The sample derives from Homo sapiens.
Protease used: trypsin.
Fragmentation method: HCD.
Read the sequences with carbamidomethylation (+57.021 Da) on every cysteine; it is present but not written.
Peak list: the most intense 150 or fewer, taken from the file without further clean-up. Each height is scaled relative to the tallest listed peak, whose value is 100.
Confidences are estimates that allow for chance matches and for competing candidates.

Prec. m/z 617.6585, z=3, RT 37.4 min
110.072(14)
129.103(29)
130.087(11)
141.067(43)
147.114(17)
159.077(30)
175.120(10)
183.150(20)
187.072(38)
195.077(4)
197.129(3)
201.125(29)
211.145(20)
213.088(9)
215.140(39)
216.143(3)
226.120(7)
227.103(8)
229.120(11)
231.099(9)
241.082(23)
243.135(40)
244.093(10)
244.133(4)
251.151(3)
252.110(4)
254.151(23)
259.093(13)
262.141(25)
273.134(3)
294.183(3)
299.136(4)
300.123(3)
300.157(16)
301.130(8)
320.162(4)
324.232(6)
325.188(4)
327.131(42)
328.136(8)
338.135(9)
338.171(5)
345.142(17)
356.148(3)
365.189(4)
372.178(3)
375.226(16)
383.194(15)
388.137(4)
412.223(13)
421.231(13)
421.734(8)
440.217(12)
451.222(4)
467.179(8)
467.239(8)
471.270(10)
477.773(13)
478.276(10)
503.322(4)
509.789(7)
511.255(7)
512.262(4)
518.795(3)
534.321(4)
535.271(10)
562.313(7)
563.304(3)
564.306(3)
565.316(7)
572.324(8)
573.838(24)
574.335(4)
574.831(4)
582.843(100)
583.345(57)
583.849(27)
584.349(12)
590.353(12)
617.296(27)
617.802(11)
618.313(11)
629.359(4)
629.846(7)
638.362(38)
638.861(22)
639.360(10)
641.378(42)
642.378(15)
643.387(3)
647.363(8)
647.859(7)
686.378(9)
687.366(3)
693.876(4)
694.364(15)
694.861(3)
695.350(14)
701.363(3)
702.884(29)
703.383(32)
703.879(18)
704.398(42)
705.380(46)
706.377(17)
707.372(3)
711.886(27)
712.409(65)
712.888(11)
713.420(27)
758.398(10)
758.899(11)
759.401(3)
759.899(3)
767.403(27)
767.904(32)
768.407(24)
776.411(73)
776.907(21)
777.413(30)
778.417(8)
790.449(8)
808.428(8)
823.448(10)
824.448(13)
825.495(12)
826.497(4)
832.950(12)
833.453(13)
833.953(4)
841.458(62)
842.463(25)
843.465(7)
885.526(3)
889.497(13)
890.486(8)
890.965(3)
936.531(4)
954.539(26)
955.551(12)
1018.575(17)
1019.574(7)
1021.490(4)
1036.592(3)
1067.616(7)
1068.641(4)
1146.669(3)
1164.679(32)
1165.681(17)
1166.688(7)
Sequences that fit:
1) ADLEEEPLLHNSKLDK, 0.99
Modifications: none | Molecular formula: C80H131N21O29 | Calculated mass: 1849.9422 Da | Matched intensity: 64% | Neutral mass: 1849.954 Da
Assigned peaks:
ion	m/z
y1	147.114
y2	262.141
y3	375.226
y4	503.322
y5	590.353
y6	704.398
y7	841.458
y7^2	421.231
y8	954.539
y8^2	477.773
y9	1067.616
y9^2	534.321
y10	1164.679
y10^2	582.843
y11^2	647.363
y12^2	711.886
y13^2	776.411
y14^2	832.950
b2	187.072
b3	300.157
y1-H2O	129.103
y1-NH3	130.087
y2-H2O	244.133
y6-NH3	687.366
y7-H2O	823.448
y7-H2O^2	412.223
y8-H2O	936.531
y10-H2O	1146.669
y10-H2O^2	573.838
y11-H2O^2	638.362
y12-H2O^2	702.884
y13-H2O^2	767.403
a2	159.077
int PL-CO	183.150
int DL-CO	201.125
int PL	211.145
int LE-CO	215.140
int EP	227.103
int DL	229.120
int EE-CO	231.099
int EE-H2O	241.082
int LE	243.135
int LH	251.151
int HN	252.110
int EE	259.093
int PLL	324.232
int EEP-H2O	338.135
int EEP	356.148
int LEE	372.178
int EEE	388.137
int HNSK	467.239
int LLHN	478.276
imm H	110.072
int LE-CO isotope	216.143
y7^2 isotope	421.734
y10-H2O^2 isotope	574.335
y10-H2O^2 2nd isotope	574.831
y10^2 isotope	583.345
y10^2 2nd isotope	583.849
y10^2 3rd isotope	584.349
y11-H2O^2 isotope	638.861
y11-H2O^2 2nd isotope	639.360
y11^2 isotope	647.859
y12-H2O^2 isotope	703.383
y12-H2O^2 2nd isotope	703.879
y13-H2O^2 isotope	767.904
y13-H2O^2 2nd isotope	768.407
y13^2 isotope	776.907
y13^2 2nd isotope	777.413
y14^2 isotope	833.453
y14^2 2nd isotope	833.953
y7 isotope	842.463
y7 2nd isotope	843.465
y8 isotope	955.551
y10 isotope	1165.681
y10 2nd isotope	1166.688